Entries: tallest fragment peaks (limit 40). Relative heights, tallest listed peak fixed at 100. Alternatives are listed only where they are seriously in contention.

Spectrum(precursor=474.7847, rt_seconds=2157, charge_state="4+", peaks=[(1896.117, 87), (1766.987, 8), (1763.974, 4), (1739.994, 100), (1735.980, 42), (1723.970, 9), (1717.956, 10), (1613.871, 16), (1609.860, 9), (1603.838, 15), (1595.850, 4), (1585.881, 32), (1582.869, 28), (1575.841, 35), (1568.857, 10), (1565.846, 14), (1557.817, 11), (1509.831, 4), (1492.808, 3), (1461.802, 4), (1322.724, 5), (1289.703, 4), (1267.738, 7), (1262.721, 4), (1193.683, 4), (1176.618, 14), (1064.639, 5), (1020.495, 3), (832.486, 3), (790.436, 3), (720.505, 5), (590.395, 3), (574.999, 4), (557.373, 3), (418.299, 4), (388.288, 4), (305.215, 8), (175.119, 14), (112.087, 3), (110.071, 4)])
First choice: [TMTpro]-LREENTELK[TMTpro]R
Est. probability: 0.90
Formula: C69[13C]14H144N20[15N]4O25; Calculated mass: 1895.1086 Da; Share of listed intensity explained: 30%; Backbone bonds with an ion: 7 of 9; Protein match: TNFAIP3-interacting protein 1 (Tnip1, A6HEJ9)
Matched peaks: precursor+ 1896.117 | y1+ 175.119 | b7+ 1176.618 | cleaved tag 305.215 | y3+ 720.505 | y6+ 1064.639 | y8+ 1322.724 | b8+ 1289.703 | b1+ 418.299 | y7+ 1193.683 | y9-NH3+ 1461.802 | immonium R-NH3 112.087 | b2-NH3+ 557.373 | y2-NH3+ 590.395 | b4+ 832.486

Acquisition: This sample is of Rattus norvegicus origin. Experimental condition: material: hippocampus; time: young adult (8 weeks old at start); tmt mix: ethanol gavage and water gavage rats; fraction: 1. The proteins had been digested by trypsin. The measurements were made on Q Exactive HF.